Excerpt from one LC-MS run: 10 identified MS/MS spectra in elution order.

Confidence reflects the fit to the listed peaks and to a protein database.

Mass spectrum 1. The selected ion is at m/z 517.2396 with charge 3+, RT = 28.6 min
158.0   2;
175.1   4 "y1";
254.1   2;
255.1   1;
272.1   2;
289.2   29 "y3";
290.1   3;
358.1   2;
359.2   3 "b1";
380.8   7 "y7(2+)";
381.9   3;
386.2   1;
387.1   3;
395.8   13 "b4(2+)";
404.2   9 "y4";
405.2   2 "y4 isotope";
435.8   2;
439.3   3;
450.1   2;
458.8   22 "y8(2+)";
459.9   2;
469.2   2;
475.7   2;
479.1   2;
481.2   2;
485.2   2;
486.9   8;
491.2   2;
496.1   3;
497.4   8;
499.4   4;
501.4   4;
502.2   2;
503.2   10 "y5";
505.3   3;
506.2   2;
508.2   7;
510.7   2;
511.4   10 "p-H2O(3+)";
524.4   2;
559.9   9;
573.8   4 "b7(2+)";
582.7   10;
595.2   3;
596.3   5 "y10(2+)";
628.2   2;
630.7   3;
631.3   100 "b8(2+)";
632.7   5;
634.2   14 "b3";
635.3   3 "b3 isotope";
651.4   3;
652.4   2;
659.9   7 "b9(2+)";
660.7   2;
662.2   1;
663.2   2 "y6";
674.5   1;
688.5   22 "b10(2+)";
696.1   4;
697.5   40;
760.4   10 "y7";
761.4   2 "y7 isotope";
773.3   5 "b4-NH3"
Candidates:
1) (tmt)-EC(cam)DRPC(cam)VN(deam)GGR, near certain
Theoretical neutral mass: 1548.6976 Da

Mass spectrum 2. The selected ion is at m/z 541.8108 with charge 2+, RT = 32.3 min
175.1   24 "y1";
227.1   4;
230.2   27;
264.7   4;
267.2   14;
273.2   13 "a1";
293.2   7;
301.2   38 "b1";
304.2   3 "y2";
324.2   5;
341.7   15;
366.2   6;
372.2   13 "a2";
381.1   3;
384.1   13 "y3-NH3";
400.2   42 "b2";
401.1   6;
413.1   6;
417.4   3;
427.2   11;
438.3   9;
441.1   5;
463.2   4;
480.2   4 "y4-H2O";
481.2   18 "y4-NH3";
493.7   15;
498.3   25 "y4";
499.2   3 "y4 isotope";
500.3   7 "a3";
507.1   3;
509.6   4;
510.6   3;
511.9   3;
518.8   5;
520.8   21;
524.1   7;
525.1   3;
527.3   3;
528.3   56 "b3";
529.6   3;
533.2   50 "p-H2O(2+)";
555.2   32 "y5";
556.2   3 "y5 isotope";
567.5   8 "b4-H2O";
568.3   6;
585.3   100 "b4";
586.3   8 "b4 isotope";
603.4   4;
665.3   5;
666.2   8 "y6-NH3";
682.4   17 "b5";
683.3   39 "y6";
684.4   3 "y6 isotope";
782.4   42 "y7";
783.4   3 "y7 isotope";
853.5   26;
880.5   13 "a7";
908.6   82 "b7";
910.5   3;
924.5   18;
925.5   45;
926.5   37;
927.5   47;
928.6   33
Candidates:
1) (tmt)-AVQGPPER, near certain
Theoretical neutral mass: 1081.6083 Da

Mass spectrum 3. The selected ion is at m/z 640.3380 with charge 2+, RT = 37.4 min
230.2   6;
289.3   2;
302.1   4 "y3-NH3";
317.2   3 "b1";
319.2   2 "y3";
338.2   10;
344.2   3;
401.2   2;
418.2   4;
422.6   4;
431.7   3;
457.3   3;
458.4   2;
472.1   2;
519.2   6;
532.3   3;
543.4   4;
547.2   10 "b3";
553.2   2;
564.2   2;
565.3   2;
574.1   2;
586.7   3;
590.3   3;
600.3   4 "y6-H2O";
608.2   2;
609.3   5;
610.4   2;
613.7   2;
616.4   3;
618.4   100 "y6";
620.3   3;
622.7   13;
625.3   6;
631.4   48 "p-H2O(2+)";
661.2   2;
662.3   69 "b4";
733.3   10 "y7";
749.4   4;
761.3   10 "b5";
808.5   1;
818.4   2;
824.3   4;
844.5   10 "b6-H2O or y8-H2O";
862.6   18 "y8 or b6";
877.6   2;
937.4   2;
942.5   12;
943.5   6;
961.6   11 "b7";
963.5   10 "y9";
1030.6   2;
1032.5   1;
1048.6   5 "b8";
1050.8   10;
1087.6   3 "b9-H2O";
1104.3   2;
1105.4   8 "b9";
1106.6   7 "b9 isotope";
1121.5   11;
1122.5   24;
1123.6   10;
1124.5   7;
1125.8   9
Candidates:
1) (tmt)-STEDVTVSGR, near certain
Theoretical neutral mass: 1278.6618 Da

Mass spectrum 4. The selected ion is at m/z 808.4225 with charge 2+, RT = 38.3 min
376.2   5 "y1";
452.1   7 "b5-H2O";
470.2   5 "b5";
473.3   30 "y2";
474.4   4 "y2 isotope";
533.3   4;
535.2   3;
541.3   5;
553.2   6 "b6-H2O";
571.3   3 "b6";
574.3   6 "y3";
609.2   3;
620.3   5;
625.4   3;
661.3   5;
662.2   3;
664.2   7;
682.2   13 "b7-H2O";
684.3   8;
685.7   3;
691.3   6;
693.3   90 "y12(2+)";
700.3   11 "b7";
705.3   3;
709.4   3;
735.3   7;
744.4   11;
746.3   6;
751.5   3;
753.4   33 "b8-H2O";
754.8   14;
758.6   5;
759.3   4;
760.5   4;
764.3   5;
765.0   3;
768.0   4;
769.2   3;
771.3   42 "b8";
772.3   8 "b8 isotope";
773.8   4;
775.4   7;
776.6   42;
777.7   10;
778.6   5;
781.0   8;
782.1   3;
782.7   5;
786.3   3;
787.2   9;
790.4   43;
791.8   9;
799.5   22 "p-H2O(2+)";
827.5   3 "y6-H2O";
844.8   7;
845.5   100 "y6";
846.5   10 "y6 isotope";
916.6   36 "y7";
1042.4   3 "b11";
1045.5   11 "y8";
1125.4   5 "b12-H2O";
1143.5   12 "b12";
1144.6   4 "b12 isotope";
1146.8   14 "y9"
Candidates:
1) ETPAATEAPSSTPK(tmt), near certain
Theoretical neutral mass: 1614.8304 Da

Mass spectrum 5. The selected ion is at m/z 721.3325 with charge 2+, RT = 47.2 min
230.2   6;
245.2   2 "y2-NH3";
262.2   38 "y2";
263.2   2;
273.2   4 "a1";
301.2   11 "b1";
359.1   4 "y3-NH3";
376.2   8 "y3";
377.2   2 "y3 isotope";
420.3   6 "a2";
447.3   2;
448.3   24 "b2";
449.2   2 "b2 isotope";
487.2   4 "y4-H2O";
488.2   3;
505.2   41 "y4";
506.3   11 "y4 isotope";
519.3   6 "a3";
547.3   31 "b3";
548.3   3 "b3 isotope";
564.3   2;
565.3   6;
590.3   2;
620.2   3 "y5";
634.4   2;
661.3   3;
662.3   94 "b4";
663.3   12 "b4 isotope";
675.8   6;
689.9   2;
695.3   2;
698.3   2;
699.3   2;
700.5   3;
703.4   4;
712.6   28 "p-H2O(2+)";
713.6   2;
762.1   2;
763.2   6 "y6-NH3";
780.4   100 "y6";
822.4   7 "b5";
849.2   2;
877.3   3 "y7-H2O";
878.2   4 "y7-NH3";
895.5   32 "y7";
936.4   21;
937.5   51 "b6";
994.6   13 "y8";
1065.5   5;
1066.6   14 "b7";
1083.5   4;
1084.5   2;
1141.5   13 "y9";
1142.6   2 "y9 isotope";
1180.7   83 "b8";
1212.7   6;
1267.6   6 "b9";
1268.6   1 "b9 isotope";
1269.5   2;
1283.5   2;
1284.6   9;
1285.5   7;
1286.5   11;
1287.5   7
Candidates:
1) (tmt)-AFVN(deam)C(cam)DENSR, near certain
Theoretical neutral mass: 1440.6506 Da

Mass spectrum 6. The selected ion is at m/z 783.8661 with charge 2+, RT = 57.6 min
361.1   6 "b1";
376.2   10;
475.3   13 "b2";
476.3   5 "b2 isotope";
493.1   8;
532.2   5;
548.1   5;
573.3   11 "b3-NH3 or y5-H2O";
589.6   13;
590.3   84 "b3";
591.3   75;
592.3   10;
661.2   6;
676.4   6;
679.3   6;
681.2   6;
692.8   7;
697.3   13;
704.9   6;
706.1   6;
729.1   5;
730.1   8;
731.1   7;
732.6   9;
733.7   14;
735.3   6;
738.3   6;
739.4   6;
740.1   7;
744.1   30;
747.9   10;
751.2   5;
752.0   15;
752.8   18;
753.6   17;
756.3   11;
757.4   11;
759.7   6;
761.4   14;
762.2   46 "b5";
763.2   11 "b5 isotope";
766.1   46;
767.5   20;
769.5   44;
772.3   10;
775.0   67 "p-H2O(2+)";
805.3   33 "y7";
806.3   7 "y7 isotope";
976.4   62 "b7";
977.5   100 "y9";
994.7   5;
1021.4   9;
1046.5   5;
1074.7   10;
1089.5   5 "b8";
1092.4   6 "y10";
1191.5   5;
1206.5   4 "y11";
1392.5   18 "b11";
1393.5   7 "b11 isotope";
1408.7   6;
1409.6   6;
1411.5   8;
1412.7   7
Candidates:
1) (tmt)-MNN(deam)GDVDLTSDR, near certain
Theoretical neutral mass: 1565.7194 Da

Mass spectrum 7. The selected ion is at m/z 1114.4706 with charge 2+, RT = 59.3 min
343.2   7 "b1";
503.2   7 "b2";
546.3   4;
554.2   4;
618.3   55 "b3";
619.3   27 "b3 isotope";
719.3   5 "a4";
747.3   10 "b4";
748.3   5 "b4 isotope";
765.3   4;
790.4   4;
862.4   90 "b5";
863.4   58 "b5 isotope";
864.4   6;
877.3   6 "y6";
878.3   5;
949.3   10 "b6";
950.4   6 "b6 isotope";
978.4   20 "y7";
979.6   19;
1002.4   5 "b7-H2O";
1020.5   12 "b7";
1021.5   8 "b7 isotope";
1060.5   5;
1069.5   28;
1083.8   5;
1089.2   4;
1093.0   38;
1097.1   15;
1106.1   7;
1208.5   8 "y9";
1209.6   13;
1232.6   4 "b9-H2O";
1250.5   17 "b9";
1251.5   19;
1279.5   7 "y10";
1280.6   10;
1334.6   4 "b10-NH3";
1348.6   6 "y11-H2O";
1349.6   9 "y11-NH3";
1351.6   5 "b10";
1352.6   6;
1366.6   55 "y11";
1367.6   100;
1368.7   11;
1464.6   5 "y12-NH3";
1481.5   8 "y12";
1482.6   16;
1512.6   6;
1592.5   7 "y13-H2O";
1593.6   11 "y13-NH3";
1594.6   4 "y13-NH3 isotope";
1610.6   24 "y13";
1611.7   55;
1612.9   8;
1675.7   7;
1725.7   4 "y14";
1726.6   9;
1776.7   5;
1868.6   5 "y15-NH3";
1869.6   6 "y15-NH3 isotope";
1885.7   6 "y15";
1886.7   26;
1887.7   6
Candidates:
1) (tmt)-IC(cam)DEDSATETC(cam)YTYDR, near certain
Theoretical neutral mass: 2226.9248 Da

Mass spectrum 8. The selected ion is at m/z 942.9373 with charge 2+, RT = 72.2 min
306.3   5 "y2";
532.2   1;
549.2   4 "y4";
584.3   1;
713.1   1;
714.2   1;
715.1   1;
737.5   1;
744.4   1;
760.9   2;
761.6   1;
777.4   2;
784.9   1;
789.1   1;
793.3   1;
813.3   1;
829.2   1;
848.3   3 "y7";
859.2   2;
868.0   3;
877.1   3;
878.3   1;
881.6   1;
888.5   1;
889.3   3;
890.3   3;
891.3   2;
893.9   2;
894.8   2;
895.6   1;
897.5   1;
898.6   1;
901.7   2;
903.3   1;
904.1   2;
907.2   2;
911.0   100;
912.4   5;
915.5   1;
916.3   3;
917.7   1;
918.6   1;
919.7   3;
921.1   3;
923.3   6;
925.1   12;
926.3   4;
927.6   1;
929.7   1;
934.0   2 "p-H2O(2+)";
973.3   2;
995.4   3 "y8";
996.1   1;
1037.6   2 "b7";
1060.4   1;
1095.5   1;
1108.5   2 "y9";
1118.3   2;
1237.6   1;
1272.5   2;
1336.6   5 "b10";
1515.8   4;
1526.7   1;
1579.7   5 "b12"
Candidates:
1) (tmt)-EAAM(ox)ELFSPDQDMR, very likely
Theoretical neutral mass: 1883.8596 Da

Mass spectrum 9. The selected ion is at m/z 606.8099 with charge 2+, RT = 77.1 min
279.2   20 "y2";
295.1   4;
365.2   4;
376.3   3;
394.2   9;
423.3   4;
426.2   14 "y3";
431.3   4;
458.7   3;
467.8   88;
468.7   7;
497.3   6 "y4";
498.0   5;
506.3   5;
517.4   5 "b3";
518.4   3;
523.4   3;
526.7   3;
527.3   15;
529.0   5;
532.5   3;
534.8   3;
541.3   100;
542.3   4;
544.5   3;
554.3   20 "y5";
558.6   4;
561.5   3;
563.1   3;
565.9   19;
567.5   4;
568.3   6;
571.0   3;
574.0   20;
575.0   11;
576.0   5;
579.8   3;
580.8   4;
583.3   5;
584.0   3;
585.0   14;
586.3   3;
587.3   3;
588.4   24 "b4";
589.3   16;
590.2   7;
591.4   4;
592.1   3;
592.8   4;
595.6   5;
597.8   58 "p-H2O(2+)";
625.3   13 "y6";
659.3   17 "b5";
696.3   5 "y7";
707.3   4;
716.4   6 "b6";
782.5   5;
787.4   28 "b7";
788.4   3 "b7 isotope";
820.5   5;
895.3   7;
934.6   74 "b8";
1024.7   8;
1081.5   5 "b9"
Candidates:
1) (tmt)-GTEAAGAM(ox)FL, near certain
Theoretical neutral mass: 1211.6059 Da

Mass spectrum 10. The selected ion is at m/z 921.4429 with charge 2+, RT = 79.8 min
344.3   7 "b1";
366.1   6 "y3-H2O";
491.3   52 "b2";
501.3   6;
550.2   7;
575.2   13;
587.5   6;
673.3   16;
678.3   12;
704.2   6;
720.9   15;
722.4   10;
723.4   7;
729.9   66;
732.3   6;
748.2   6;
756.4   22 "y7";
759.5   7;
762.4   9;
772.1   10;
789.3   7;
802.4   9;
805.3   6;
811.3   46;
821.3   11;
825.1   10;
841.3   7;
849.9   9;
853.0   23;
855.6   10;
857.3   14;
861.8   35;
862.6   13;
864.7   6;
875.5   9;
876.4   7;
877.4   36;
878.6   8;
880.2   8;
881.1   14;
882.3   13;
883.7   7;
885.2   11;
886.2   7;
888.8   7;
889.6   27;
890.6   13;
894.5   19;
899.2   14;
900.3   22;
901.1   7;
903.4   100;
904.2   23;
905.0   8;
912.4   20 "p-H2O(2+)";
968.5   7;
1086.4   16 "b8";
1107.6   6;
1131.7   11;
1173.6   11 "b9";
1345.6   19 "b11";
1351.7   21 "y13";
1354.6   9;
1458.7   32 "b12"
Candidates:
1) (tmt)-NFPPSQDASGDLYTT, near certain
Theoretical neutral mass: 1840.8682 Da

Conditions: The biological material was derived from Homo sapiens. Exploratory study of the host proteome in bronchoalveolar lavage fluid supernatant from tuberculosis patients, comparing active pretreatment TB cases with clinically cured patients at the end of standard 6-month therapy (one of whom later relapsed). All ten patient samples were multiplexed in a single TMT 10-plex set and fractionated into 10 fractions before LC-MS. The sample: material: bronchoalveolar lavage fluid supernatant; mixed groups: active TB pretreatment and end of treatment in one TMT set; extract: albumin and IgG depleted, C18 StageTip fractionated peptides; fraction: fraction 1. Proteolysis: trypsin. Acquisition details: instrument Orbitrap Fusion Lumos, fragmentation CID. Fragment m/z values are accurate only to about 0.5.